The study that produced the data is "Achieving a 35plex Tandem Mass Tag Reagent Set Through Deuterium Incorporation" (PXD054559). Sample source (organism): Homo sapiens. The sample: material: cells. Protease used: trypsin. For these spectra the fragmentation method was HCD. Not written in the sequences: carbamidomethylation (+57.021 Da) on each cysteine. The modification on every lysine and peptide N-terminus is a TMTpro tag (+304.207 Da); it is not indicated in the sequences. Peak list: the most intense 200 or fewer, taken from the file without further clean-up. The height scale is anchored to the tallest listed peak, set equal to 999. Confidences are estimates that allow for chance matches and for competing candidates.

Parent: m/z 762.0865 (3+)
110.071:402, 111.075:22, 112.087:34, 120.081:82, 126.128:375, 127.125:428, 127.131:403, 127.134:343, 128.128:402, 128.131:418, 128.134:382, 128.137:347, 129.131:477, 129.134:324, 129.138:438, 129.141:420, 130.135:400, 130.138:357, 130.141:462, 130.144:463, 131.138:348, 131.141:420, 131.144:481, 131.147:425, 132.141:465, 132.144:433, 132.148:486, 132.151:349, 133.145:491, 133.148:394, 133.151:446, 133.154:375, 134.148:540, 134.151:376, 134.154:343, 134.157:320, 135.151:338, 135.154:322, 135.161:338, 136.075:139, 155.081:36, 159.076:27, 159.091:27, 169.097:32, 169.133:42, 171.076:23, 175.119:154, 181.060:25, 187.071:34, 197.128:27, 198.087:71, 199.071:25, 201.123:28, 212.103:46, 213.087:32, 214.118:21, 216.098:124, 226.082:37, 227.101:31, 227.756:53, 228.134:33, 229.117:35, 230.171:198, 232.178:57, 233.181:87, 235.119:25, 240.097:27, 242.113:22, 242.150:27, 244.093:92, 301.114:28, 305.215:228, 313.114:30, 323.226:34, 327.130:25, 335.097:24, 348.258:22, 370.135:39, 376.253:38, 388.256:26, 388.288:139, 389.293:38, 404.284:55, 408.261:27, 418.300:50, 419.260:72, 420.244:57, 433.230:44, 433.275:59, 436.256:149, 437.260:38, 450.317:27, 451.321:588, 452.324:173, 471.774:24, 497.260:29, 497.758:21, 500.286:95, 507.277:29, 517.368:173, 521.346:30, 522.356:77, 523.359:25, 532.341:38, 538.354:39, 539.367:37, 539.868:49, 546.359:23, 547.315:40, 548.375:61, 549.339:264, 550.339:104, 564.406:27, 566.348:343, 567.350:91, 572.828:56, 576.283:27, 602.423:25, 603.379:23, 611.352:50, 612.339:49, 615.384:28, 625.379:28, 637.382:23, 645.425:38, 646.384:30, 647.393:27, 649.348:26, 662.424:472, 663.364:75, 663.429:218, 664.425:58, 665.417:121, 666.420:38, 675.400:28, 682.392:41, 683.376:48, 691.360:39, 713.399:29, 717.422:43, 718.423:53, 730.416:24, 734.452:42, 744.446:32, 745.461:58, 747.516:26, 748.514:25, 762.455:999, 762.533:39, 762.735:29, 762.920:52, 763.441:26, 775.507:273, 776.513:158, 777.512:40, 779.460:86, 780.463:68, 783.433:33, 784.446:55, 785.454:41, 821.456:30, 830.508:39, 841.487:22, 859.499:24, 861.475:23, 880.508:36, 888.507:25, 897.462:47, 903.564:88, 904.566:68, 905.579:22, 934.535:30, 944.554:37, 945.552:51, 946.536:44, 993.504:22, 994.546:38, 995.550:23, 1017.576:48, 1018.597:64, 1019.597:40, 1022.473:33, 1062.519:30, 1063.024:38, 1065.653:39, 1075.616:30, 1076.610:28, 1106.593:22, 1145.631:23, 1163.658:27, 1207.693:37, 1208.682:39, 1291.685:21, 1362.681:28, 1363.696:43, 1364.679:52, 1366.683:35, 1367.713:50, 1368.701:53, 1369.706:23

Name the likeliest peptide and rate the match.
MILIQDGSQNTNVDK
Conf.: firm, 99%
Alternatives: none

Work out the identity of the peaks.
126.128 -> reporter | 127.125 -> reporter | 127.131 -> reporter | 127.134 -> reporter | 128.128 -> reporter | 128.131 -> reporter | 128.134 -> reporter | 128.137 -> reporter | 129.131 -> reporter | 129.134 -> reporter | 129.138 -> reporter | 129.141 -> reporter | 130.135 -> reporter | 130.138 -> reporter | 130.141 -> reporter | 130.144 -> reporter | 131.138 -> reporter | 131.141 -> reporter | 131.144 -> reporter | 131.147 -> reporter | 132.141 -> reporter | 132.144 -> reporter | 132.148 -> reporter | 132.151 -> reporter | 133.145 -> reporter | 133.148 -> reporter | 133.151 -> reporter | 133.154 -> reporter | 134.148 -> reporter | 134.151 -> reporter | 134.154 -> reporter | 134.157 -> reporter | 135.151 -> reporter | 135.154 -> reporter | 135.161 -> reporter | 301.114 -> internal QDG | 305.215 -> tag ion | 408.261 -> a1 | 436.256 -> b1 | 437.260 -> b1+i | 451.321 -> y1 | 452.324 -> y1+i | 521.346 -> a2 | 549.339 -> b2 | 550.339 -> b2+i | 566.348 -> y2 | 567.350 -> y2+i | 662.424 -> b3 | 663.429 -> b3+i | 665.417 -> y3 | 666.420 -> y3+i | 747.516 -> a4 | 748.514 -> a4+i | 775.507 -> b4 | 776.513 -> b4+i | 777.512 -> b4+2i | 779.460 -> y4 | 780.463 -> y4+i | 880.508 -> y5 | 903.564 -> b5 | 904.566 -> b5+i | 994.546 -> y6 | 995.550 -> y6+i | 1018.597 -> b6 | 1019.597 -> b6+i | 1075.616 -> b7 | 1076.610 -> b7+i | 1145.631 -> b8-17

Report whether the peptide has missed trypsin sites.
None were missed.